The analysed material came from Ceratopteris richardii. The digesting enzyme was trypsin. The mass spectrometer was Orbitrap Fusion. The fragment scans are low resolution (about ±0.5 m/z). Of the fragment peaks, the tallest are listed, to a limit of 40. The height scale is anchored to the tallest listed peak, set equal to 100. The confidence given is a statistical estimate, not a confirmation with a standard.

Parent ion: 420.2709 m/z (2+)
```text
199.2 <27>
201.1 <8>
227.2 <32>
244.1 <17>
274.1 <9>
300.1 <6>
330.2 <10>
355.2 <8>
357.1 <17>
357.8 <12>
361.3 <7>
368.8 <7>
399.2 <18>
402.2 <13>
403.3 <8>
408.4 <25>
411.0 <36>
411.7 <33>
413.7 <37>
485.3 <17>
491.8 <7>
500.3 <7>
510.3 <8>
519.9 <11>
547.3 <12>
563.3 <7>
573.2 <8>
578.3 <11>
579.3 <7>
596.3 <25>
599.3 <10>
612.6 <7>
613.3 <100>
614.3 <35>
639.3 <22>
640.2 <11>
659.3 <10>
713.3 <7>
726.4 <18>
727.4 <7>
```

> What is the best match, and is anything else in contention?
ILQQIPK
Reliability: high

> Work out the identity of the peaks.
613.3 -> y5, 411.0 -> parent-H2O++, 614.3 -> y5 M+1, 227.2 -> b2, 199.2 -> a2, 596.3 -> b5, 726.4 -> y6, 357.1 -> y3, 244.1 -> y2, 485.3 -> y4, 578.3 -> b5-H2O, 355.2 -> b3, 727.4 -> y6 M+1

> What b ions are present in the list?
b2, b3 and b5.